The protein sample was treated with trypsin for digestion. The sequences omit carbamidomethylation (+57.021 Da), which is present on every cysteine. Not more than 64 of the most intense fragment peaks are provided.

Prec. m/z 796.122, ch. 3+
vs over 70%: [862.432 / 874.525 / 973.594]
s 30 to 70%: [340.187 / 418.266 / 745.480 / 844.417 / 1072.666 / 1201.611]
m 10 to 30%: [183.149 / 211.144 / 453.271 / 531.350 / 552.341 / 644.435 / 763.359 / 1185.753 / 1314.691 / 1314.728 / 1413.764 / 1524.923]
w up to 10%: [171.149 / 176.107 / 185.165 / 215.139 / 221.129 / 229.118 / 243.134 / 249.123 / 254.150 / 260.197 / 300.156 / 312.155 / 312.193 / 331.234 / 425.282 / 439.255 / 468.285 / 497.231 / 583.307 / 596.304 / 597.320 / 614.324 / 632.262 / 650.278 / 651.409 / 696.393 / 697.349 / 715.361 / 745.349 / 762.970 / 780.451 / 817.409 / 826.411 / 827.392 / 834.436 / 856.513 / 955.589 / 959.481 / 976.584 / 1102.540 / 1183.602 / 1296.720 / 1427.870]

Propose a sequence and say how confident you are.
{"FTSQGELVPLEIVVETILSAIK": "almost certain, 99%"}

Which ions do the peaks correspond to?
260.197  y2 +IK
331.234  y3 +A
418.266  y4 +S
531.350  y5 +L
644.435  y6 +I
745.480  y7 +T
874.525  y8 +E
973.594  y9 +V
1072.666  y10 +V
1185.753  y11 +I
1427.870  y13 +LE
1524.923  y14 +P
762.970  y14^2
249.123  b2 +FT
650.278  b6
763.359  b7 +L
862.432  b8 +V
959.481  b9 +P
1201.611  b11 +LE
1314.691  b12 +I
1413.764  b13 +V
856.513  y8-H2O
955.589  y9-H2O
632.262  b6-H2O
745.349  b7-H2O
844.417  b8-H2O
1183.602  b11-H2O
221.129  a2
834.436  a8
183.149  internal PL-CO
211.144  internal PL
215.139  internal TI
229.118  internal VE
243.134  internal EL
300.156  internal GEL
340.187  internal PLE
439.255  internal ELVP
453.271  internal PLEI
552.341  internal PLEIV
651.409  internal PLEIVV

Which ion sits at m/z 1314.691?
The ion b12 accounts for m/z 1314.691: the first 12 residues (FTSQGELVPLEI), charge 1+.